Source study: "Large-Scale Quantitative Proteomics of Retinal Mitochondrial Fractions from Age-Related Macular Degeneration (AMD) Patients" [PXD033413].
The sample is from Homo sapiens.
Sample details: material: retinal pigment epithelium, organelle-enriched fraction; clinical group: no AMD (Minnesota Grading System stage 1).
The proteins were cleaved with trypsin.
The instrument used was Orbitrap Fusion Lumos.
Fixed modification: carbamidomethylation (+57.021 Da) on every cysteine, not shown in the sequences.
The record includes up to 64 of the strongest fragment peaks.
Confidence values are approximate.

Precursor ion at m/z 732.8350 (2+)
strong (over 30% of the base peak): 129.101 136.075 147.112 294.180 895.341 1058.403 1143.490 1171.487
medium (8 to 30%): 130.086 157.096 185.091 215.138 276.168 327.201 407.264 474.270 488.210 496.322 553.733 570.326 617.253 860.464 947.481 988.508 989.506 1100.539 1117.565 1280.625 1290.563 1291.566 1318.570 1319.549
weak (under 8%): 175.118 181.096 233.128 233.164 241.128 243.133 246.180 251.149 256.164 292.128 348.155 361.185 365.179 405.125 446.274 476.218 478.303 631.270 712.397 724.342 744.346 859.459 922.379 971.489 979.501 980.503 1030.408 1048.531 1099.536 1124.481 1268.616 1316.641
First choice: TRDDEYDYLFK
Confidence: near certain, 99%
Modified residues: none
Chemical formula: C66H93N15O23
Calculated monoisotopic mass: 1463.6569 Da
Precursor error: -1.0 ppm
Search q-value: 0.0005
Peptide ends: one end was not made by the enzyme
Residues the ladder does not order: T1-D4, Y6-D7
What each peak is:
y(1)-H2O 129.101
y(1)-NH3 130.086
immonium Y 136.075
y(1) 147.112
b(2)-NH3 241.128
y(2)-H2O 276.168
y(2) 294.180
y(3) 407.264
b(4) 488.210
y(4) 570.326
b(5) 617.253
b(7) 895.341
a(8) 1030.408
b(8) 1058.403
a(9) 1143.490
b(9) 1171.487